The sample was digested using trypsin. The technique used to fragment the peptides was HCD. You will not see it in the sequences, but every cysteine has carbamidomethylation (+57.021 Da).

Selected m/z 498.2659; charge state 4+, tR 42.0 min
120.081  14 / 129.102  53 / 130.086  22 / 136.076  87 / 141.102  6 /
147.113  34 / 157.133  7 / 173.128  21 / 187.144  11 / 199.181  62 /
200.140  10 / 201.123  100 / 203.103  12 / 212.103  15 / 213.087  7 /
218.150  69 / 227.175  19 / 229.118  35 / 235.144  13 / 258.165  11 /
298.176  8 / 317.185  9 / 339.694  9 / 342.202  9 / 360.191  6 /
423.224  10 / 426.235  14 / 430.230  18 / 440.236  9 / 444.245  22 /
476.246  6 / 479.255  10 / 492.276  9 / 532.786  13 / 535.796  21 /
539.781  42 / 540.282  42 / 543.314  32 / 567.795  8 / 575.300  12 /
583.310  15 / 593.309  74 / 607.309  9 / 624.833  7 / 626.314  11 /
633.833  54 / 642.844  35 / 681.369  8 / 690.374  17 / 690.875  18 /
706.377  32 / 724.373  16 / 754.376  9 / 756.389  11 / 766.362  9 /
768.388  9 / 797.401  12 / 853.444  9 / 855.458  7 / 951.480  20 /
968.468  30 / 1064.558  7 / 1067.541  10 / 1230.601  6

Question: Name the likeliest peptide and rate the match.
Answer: SDKLVYVDLLREEPDAK
Confidence: fairly high, 90%

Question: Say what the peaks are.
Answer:
* 129.102 = y1-H2O
* 130.086 = y1-NH3
* 136.076 = imm(Y)
* 147.113 = y1
* 199.181 = int(LL-CO)
* 200.140 = y2-H2O
* 201.123 = y2-NH3
* 213.087 = int(PD)
* 218.150 = y2
* 227.175 = int(LL)
* 229.118 = int(DL)
* 342.202 = int(DLL)
* 426.235 = b4-H2O
* 430.230 = y4
* 444.245 = b4
* 479.255 = y8^2+
* 535.796 = y9^2+
* 543.314 = b5
* 593.309 = y10^2+
* 633.833 = y11-H2O^2+
* 642.844 = y11^2+
* 706.377 = b6
* 724.373 = y12^2+

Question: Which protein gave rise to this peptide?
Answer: BCL-6 corepressor (BCOR, Q6W2J9), residues 800 to 816.

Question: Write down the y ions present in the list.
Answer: y1, y2, y4, y8, y9, y10, y11 and y12.